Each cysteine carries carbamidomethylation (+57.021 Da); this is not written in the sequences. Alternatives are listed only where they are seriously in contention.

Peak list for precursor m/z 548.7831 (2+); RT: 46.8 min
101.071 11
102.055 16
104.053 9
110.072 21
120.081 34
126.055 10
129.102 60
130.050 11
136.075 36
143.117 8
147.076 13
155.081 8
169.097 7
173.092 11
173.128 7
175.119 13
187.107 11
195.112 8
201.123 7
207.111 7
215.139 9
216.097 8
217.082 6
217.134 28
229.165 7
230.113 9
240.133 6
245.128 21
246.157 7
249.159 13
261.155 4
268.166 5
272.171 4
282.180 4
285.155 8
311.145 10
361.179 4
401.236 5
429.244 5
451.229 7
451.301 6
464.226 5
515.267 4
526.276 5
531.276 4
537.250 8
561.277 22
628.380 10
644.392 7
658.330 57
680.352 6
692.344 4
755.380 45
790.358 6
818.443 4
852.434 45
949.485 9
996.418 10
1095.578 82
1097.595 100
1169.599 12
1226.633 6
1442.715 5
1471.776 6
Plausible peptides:
* FPPPPPPHGPG, 99%
Mods: none
Error: +1.4 ppm
Explained intensity: 34%
Protein: Submaxillary gland androgen-regulated protein 3A (Smr3a, Q61900)
Position in protein: 35-45
Observed mass: 1095.552 Da
Residues whose order the peaks leave open: P7-H8, P10-G11
Annotation:
  658.330 y7
  755.380 y8
  852.434 y9
  120.081 immonium F
  217.134 a2
  561.277 y6
  245.128 b2
  110.072 immonium H
  173.092 y2
  949.485 y10
  230.113 y3
  155.081 y2-H2O
  526.276 int. PPPPH
  464.226 y5

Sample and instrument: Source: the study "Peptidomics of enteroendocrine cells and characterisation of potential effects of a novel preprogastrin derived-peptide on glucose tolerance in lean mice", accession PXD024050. Source organism: Mus musculus. The peptides were not produced by a protease digestion step. Acquisition instrument: Q Exactive.